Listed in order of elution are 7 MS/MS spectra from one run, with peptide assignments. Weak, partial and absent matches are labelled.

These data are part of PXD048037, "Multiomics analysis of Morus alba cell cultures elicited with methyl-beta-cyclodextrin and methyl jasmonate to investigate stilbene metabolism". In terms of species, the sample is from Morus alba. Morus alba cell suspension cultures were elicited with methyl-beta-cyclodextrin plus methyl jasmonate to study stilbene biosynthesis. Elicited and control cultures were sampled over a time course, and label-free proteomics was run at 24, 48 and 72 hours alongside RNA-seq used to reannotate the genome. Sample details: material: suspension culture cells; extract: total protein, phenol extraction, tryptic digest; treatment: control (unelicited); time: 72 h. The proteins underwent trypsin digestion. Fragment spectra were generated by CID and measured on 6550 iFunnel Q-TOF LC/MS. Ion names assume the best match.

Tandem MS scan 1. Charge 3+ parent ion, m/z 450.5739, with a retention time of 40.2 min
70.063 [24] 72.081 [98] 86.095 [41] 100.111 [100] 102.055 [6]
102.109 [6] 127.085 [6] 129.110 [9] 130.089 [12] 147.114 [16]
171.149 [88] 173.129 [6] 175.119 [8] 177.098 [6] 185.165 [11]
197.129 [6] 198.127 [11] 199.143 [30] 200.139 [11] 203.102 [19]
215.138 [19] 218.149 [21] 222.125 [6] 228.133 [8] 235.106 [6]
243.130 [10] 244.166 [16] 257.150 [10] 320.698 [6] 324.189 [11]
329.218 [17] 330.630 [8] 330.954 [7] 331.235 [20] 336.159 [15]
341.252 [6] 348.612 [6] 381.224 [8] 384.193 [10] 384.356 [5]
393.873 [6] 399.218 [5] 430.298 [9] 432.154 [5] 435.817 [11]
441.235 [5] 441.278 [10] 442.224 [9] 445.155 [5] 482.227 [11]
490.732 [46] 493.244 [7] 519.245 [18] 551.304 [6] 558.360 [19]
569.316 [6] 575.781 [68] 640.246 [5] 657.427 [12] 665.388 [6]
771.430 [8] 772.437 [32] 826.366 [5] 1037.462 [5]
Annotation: 70.06 = Imm-P; 72.08 = Imm-V; 86.10 = Imm-L/I; 130.09 = y1-NH3; 147.11 = y1; 171.15 = a2; 199.14 = b2; 244.17 = y2; 381.22 = y3; 384.19 = y11³⁺; 482.23 = y9-NH3²⁺; 490.73 = y9²⁺; 519.25 = y10²⁺; 575.78 = y11²⁺; 1037.46 = y10
Assignment: VVIGPGGDSWHPK via the M+1 peak [very strong]

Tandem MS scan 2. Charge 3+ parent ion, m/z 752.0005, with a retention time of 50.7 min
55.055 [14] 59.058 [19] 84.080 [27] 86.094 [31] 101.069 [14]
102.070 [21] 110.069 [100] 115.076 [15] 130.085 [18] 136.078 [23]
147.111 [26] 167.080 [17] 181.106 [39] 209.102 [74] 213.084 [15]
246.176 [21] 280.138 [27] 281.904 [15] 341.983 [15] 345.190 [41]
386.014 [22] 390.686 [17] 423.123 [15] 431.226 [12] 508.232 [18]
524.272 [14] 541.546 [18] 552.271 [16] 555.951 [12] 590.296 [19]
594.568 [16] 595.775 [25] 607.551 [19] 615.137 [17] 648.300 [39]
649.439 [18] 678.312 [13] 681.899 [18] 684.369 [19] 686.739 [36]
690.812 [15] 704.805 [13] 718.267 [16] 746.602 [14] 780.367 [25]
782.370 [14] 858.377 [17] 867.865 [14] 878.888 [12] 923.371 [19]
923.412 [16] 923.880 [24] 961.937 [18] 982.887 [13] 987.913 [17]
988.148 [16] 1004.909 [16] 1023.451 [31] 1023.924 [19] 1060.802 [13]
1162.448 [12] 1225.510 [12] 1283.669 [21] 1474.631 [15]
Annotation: no ion series assigned
Assignment: not identified

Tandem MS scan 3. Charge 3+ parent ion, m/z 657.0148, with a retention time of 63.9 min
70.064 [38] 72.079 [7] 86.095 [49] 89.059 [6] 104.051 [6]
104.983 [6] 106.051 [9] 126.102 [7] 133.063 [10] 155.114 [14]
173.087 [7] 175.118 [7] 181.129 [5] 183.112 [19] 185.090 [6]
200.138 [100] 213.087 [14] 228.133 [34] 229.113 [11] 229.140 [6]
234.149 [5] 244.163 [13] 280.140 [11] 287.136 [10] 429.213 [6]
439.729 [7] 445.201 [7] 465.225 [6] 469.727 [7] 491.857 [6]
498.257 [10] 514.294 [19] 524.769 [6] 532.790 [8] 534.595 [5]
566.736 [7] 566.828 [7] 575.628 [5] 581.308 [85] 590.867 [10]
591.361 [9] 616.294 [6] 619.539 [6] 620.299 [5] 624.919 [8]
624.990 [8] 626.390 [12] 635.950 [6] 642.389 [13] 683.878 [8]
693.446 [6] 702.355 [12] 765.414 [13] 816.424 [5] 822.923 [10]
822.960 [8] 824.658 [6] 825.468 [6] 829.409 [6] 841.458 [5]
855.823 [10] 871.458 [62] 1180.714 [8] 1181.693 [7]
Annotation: 70.06 = Imm-P; 72.08 = Imm-V; 86.10 = Imm-L/I; 175.12 = y1; 185.09 = int. PD-CO; 200.14 = a2; 213.09 = int. PD; 228.13 = b2; 287.14 = y2-NH3; 514.29 = y4; 581.31 = y15³⁺; 642.39 = y5; 683.88 = y12²⁺; 765.41 = y13²⁺; 822.92 = y14²⁺; 871.46 = y15²⁺; 1180.71 = y10
Assignment: NIPDYDAPTQLVKPLER [very strong]

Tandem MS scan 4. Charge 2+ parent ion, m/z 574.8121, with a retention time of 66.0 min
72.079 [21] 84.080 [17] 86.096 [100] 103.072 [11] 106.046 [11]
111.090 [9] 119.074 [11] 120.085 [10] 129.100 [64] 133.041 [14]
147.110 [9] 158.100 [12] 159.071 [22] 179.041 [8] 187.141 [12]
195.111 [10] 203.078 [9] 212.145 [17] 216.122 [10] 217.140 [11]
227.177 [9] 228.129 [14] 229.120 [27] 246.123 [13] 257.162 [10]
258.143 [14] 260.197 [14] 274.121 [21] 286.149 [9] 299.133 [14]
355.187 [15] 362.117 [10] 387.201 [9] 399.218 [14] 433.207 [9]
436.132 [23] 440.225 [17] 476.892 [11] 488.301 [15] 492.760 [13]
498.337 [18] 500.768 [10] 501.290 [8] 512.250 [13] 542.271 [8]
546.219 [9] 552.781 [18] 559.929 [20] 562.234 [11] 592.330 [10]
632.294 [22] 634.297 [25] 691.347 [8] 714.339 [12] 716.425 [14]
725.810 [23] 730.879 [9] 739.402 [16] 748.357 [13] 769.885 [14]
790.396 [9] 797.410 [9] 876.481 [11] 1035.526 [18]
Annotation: 72.08 = Imm-V; 84.08 = Imm-K-NH3; 86.10 = Imm-L/I; 129.10 = y1-H2O; 147.11 = y1; 260.20 = y2; 433.21 = b3; 488.30 = y4; 492.76 = b8-H2O²⁺; 716.43 = y6
Assignment: [Formyl]-FKEIDEVIK [weak]

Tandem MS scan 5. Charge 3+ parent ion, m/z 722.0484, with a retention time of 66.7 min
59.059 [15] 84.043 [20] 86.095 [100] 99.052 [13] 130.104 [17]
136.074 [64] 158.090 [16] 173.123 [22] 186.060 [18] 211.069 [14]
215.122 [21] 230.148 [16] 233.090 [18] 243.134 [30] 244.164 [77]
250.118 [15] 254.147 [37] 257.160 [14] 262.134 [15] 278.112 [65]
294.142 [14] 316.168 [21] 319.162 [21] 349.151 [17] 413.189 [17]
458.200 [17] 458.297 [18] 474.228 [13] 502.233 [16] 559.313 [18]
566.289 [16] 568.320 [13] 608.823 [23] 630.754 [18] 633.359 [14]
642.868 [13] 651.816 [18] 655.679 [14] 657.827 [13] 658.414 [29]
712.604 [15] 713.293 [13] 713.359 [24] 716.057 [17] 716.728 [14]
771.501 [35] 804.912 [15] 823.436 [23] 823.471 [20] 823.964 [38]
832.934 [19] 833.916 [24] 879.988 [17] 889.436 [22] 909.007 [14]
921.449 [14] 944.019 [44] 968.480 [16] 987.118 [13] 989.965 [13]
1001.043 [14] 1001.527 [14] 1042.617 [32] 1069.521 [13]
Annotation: 86.10 = Imm-L/I; 136.07 = Imm-Y; 250.12 = a2; 278.11 = b2; 319.16 = y3; 349.15 = b3; 502.23 = b5-NH3; 658.41 = y6; 823.44 = y16²⁺; 879.99 = y17²⁺; 944.02 = y19²⁺; 1001.04 = y20²⁺; 1001.53 = y10-NH3
Assignment: YNAGISVTKPDSS[Formyl]ASIILGDK [very weak]; alternatively YNAGISVTKPDSSAS[Formyl]IILGDK [very weak]; alternatively YNAGISVTKPDS[Formyl]SASIILGDK [very weak]; alternatively YNAGIS[Formyl]VTKPDSSASIILGDK [very weak]
The peaks do not settle the modification site.

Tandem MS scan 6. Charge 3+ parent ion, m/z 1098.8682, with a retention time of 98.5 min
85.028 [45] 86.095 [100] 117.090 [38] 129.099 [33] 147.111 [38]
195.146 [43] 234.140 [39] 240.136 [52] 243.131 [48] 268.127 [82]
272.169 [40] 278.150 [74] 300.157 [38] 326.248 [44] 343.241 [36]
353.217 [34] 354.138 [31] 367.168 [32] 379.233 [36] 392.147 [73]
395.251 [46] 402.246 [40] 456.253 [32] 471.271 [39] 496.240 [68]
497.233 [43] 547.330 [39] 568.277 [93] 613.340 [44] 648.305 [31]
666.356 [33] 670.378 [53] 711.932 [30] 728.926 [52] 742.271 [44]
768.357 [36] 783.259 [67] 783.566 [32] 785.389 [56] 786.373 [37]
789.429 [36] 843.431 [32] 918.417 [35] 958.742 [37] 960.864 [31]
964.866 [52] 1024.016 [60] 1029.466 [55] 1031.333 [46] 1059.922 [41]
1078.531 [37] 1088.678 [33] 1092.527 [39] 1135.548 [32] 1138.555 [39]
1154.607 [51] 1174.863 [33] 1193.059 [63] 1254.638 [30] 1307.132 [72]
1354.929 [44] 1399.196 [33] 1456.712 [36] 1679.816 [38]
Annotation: 86.10 = Imm-L/I; 129.10 = y1-H2O; 147.11 = y1; 278.15 = y2; 343.24 = a3; 353.22 = b3-H2O; 670.38 = b6; 768.36 = y13-H2O²⁺; 785.39 = b7; 1092.53 = parent-NH3³⁺; 1154.61 = b11
Assignment: KIEDAIDGAIQWLDGNQLAEADEFEDKMK via the M+2 peak [weak]

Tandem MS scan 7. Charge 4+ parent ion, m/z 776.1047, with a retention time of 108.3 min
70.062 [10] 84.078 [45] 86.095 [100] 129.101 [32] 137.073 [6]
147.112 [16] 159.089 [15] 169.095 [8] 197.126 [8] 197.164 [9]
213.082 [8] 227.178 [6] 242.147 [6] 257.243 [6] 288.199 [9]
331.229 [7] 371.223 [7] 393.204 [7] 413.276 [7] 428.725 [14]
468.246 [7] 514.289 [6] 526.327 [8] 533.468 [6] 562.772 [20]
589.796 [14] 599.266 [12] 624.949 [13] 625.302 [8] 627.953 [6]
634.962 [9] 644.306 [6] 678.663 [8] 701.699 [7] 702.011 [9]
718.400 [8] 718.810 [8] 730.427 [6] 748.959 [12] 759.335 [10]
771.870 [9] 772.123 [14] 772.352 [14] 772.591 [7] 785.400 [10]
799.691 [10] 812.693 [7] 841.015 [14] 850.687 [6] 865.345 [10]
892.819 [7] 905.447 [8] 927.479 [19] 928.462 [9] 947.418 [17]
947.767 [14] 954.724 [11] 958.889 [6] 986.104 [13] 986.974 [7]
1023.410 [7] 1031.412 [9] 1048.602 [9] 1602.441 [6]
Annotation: 86.10 = Imm-L/I; 129.10 = y1-H2O; 147.11 = y1; 159.09 = Imm-W; 371.22 = b3; 393.20 = b7²⁺; 428.73 = b8²⁺; 468.25 = b4-H2O; 785.40 = b7; 865.35 = y15-H2O²⁺; 927.48 = b9; 958.89 = y16-NH3²⁺; 1031.41 = y17²⁺
Assignment: KIEDAIDAAIQWLDGNQLAESDEFEDK plus a calcium ion in place of two protons (+37.947 Da), site not determined [weak]